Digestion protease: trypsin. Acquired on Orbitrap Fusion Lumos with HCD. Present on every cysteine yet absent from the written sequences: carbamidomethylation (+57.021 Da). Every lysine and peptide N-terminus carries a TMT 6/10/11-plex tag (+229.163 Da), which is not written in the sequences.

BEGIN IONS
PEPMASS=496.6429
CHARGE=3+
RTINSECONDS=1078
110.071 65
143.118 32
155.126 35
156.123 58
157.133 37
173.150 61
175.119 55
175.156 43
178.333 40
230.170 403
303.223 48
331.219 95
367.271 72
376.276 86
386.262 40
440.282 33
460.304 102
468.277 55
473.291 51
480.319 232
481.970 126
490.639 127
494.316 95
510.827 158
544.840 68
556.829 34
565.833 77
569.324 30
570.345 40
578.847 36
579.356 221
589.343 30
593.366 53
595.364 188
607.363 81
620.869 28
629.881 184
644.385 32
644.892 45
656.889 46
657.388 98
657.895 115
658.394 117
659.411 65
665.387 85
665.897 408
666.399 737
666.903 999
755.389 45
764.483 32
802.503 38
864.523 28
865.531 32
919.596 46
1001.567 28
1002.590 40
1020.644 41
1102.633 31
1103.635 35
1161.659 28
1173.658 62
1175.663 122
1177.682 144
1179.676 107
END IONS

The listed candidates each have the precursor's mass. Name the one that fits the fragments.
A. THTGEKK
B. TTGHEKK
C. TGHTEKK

A, sequence THTGEKK. b and y ions matched to peaks: 12 for A, 6 for B and 6 for C.

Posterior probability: 99%
Peak annotations: 110.071 = imm H, 230.170 = tag ion, 303.223 = a1, 331.219 = b1, 367.271 = y2(2+), 376.276 = y1, 440.282 = a2, 460.304 = y4(2+), 468.277 = b2, 490.639 = precursor-H2O(3+), 510.827 = y5(2+), 556.829 = b6(2+), 569.324 = b3, 570.345 = y6-H2O(2+), 579.356 = y6(2+), 755.389 = b5, 919.596 = y4, 1020.644 = y5